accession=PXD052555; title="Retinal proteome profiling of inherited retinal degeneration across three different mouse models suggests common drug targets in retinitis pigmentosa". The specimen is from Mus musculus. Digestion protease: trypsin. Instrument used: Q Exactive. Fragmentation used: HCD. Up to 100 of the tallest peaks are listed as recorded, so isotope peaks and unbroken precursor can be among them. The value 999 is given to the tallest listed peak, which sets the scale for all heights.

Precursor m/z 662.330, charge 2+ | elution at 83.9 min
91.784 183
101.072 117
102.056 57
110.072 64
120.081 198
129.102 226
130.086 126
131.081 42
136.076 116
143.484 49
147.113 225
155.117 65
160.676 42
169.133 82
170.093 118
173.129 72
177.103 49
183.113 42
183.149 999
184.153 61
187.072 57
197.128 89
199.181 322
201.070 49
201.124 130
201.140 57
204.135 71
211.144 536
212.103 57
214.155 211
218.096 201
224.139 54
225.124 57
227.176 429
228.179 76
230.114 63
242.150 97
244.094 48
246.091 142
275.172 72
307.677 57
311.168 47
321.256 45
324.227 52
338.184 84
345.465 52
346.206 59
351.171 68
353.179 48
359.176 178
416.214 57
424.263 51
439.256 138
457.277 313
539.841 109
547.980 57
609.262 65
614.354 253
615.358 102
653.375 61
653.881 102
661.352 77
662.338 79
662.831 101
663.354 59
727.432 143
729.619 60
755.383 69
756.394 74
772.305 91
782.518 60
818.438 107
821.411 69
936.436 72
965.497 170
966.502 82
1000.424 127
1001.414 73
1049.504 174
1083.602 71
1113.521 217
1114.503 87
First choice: PIIDLYEEM(+15.99)GK
Estimated probability: 99%
Not ruled out: n/a
Chemical formula: C59H94N12O20S; Share of listed intensity explained: 34%; Backbone bonds with an ion: 8 of 10; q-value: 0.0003; Organism: Mus musculus; Observed mass: 1322.645 Da; Stretches of unproven order: P1-I2
Ions assigned: 147.11 y1, 204.14 y2, 351.17 y3, 609.26 y5, 772.31 y6, 1000.42 y8, 1113.52 y9, 211.14 b2, 324.23 b3, 439.26 b4, 129.10 y1-18, 130.09 y1-17, 416.21 y4-64, 821.41 y7-64, 936.44 y8-64, 183.15 a2, 102.06 immonium E, 136.08 immonium Y, 184.15 a2 iso1